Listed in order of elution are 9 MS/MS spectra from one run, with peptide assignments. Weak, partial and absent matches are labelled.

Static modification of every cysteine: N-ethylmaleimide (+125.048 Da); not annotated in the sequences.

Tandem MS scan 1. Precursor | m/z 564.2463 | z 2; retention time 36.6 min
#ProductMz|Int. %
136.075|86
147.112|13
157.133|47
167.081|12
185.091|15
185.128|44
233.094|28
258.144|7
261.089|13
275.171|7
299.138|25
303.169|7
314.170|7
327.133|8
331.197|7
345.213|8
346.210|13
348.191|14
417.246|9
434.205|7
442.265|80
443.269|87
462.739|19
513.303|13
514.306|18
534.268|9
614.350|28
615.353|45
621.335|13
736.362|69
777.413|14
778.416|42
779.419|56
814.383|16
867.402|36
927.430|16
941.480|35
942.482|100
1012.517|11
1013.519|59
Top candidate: EMMDGFAAQK
Confidence in the match: very high, 99%
Elemental formula: C47H74N12O16S2
Calculated mass: 1126.4787 Da
Mass error: -0.6 ppm
Order not fixed by the main ion series: E1-M2, G5-F6
Annotation: 736.362 is y7, 867.402 is y8, 233.094 is a2, 147.112 is y1, 346.210 is y3, 621.335 is y6, 261.089 is b2, 417.246 is y4, 434.205 is y8^2, 275.171 is y2, 258.144 is y2-NH3
Further peaks fit a co-eluting peptide: IAYYTAPPTK [z=2] - 185.128 is b2, 345.213 is y3, 348.191 is b3, 442.265 is y4, 513.303 is y5, 614.350 is y6, 777.413 is y7

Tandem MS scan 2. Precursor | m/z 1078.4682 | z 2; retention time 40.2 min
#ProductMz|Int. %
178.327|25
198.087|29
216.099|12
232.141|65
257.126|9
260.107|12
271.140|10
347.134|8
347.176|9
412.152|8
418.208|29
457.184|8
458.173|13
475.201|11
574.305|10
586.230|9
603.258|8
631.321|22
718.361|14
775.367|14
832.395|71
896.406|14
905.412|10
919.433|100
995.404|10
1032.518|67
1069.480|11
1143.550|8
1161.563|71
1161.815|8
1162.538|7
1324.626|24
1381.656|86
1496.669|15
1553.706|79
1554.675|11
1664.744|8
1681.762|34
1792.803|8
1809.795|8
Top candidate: GSAMQQGDGYELSGGSGGVADGR
Confidence in the match: very high, 99%
Elemental formula: C85H134N28O36S
Calculated mass: 2154.9236 Da
Mass error: -0.8 ppm
Order not fixed by the main ion series: G1-A3, G18-V19, G22-R23
Annotation: 919.433 is y11, 1381.656 is y15, 1553.706 is y17, 1161.563 is y13, 832.395 is y10, 1032.518 is y12, 232.141 is y2, 1681.762 is y18, 198.087 is b3-H2O, 418.208 is y4, 1324.626 is y14, 631.321 is y7, 1496.669 is y16, 896.406 is y19-H2O^2, 775.367 is y9, 718.361 is y8, 458.173 is b5-NH3, 216.099 is b3, 260.107 is int(MQ), 475.201 is b5, 1069.480 is prec-H2O^2, 995.404 is b10, 574.305 is y6, 905.412 is y19^2, 257.126 is int(QQ), 347.176 is y3, 586.230 is b6-NH3, 1664.744 is y18-NH3, 457.184 is b5-H2O, 1792.803 is y19-NH3, 603.258 is b6, 347.134 is b4, 1143.550 is y13-H2O, 1809.795 is b20

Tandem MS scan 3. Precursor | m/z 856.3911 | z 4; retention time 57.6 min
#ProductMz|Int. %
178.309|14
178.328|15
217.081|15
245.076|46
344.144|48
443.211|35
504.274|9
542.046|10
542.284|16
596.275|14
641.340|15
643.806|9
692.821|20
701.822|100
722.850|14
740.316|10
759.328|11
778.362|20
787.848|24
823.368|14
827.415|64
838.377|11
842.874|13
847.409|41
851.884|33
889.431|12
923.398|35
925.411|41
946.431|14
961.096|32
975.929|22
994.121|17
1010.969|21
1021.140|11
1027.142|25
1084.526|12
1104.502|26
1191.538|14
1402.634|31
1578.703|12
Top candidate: DEVVVIGNHHDAWTFGAGDPNSGTSSMHETVR
Confidence in the match: very high, 99%
Elemental formula: C145H216N44O51S
Calculated mass: 3421.5382 Da
Mass error: -0.8 ppm
Order not fixed by the main ion series: D1-E2, G7-A12, P20-N21, G23-T24, S25-M27, E29-R32
Annotation: 701.822 is y13^2, 344.144 is b3, 245.076 is b2, 925.411 is y18^2, 923.398 is y26^3, 443.211 is b4, 851.884 is y17^2, 961.096 is y27^3, 1402.634 is y13, 1104.502 is y10, 1027.142 is y29^3, 787.848 is y15^2, 975.929 is y19^2, 1010.969 is b19^2, 778.362 is b14-H2O^2, 692.821 is y13-H2O^2, 994.121 is y28^3, 542.284 is b5, 641.340 is y5, 217.081 is a2, 946.431 is y8, 596.275 is y11^2, 823.368 is y16^2, 1191.538 is y11, 842.874 is y17-H2O^2, 889.431 is b16^2, 759.328 is y14^2, 643.806 is b12^2, 504.274 is y4

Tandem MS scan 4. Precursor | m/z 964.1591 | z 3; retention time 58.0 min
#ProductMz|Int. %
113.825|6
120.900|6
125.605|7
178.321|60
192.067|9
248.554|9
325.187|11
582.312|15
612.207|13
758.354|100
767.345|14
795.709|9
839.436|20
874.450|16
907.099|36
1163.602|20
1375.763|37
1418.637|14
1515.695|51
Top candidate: RSSSQPPVPAVGIVPPAGGEAGVGTSSGESR
Confidence in the match: low, 60%
Alternative assignments: anything else (low, 40%)
Annotation: 758.354 is y17^2, 1515.695 is y17, 1375.763 is b14, 839.436 is b8, 1163.602 is b12, 582.312 is b12^2, 1418.637 is y16, 325.187 is int(PAVG)

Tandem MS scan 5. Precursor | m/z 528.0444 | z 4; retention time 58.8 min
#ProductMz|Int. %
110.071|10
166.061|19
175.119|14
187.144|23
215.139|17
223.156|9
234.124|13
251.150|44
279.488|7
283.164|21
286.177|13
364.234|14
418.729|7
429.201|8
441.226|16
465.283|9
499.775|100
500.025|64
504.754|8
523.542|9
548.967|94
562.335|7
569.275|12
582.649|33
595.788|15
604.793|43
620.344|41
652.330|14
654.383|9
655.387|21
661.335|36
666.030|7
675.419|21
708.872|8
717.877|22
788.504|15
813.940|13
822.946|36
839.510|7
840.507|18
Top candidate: IHLTPLLLAEGDRDAYRR
Confidence in the match: very high, 99%
Elemental formula: C93H153N29O27
Calculated mass: 2108.1491 Da
Mass error: -0.3 ppm
Order not fixed by the main ion series: G11-D12, R13-D14, A15-R17
Annotation: 499.775 is y17^4, 548.967 is y14^3, 500.025 is y17^4 iso1, 251.150 is b2, 604.793 is y10^2, 620.344 is y16^3, 661.335 is y11^2, 822.946 is y14^2, 582.649 is y15^3, 187.144 is int(LT-CO), 717.877 is y12^2, 675.419 is b6, 283.164 is y4^2, 215.139 is int(LT), 441.226 is y11^3, 788.504 is b7, 595.788 is y10-H2O^2, 652.330 is y11-H2O^2, 364.234 is b3, 175.119 is y1, 813.940 is y14-H2O^2, 569.275 is y9^2, 110.071 is immonium H, 223.156 is a2, 465.283 is b4, 523.542 is prec-H2O^4, 504.754 is y8^2, 708.872 is y12-H2O^2, 418.729 is y6^2, 279.488 is y6^3, 666.030 is y17^3, 562.335 is b5

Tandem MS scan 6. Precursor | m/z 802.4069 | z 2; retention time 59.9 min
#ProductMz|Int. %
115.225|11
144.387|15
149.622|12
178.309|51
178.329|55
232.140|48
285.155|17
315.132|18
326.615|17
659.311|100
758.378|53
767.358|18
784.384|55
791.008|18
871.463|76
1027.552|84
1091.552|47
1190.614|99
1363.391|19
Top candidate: EANVYGVLVPSQDGR
Confidence in the match: very high, 99%
Elemental formula: C69H110N20O24
Calculated mass: 1602.8002 Da
Mass error: -0.6 ppm
Order not fixed by the main ion series: E1-N3, G6-V7, P10-D13, G14-R15
Annotation: 659.311 is y6, 1190.614 is y11, 1027.552 is y10, 871.463 is y8, 758.378 is y7, 232.140 is y2, 315.132 is b3, 285.155 is int(ANV)

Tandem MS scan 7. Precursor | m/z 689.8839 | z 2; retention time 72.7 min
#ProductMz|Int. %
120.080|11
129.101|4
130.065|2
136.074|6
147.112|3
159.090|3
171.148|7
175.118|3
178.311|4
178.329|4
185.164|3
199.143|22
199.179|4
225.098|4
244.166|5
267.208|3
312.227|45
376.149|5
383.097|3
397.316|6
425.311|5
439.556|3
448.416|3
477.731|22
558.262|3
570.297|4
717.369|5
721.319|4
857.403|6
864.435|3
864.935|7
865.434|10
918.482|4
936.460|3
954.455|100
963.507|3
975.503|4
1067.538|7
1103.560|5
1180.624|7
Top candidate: VVLIPPTDFYSK
Confidence in the match: high, 90%
Elemental formula: C67H103N13O18
Calculated mass: 1377.7544 Da
Mass error: -0.8 ppm
Order not fixed by the main ion series: P6-S11
Annotation: 954.455 is y8, 312.227 is b3, 199.143 is b2, 477.731 is y8^2, 120.080 is immonium F, 171.148 is a2, 1067.538 is y9, 1180.624 is y10, 397.316 is a4, 857.403 is y7, 136.074 is immonium Y, 425.311 is b4, 129.101 is y1-H2O, 721.319 is int(PPTDFY), 147.112 is y1

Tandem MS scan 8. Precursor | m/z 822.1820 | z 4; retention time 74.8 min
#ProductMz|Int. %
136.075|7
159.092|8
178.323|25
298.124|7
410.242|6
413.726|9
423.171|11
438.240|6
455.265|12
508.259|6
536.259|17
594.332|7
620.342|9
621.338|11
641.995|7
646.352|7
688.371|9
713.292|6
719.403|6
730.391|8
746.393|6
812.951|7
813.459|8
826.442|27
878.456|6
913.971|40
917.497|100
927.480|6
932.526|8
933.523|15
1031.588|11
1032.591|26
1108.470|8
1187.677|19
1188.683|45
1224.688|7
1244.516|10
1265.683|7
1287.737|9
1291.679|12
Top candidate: CPPLPPFESLPRPGAAAPPPVAATPAEPERK
Confidence in the match: low, 60%
Alternative assignments: anything else (low, 40%)
Annotation: 917.497 is y27^3, 913.971 is b17^2, 826.442 is y7, 536.259 is b4, 455.265 is int(LPPF), 423.171 is b3, 413.726 is y7^2, 730.391 is y14^2, 298.124 is a2, 1265.683 is y12, 508.259 is a4, 878.456 is b16^2, 927.480 is y8

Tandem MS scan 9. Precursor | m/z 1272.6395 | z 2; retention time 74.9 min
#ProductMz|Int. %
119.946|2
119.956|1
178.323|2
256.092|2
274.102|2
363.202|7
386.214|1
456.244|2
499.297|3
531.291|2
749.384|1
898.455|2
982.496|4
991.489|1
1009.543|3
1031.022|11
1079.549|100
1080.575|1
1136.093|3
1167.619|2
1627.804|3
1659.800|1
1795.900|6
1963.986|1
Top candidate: DSALPPPAPAPTFDSAPALGGDLPNR
Confidence in the match: high, 90%
Elemental formula: C113H174N30O37
Calculated mass: 2543.2656 Da
Mass error: -0.5 ppm
Order not fixed by the main ion series: D1-A3, P7-A8, P9-A10, P11-D14, P17-D22, P24-R26
Annotation: 1079.549 is y22^2, 1031.022 is y21^2, 363.202 is int(PPPA), 1795.900 is y18, 982.496 is y20^2, 1627.804 is y16, 1136.093 is y23^2, 499.297 is y4, 1009.543 is y10, 256.092 is b3-H2O, 531.291 is int(PPPAPA), 1167.619 is y12, 898.455 is y18^2, 274.102 is b3, 749.384 is b8, 1963.986 is y20, 1080.575 is y11, 386.214 is y3

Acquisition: Species listed for the study: Yarrowia lipolytica and Rhodotorula toruloides. Sample details: strain: IFO0880; material: cells; method: label-free data-dependent acquisition, Orbitrap Fusion Lumos. The peptides result from digestion with trypsin. Precursor fragmentation: HCD.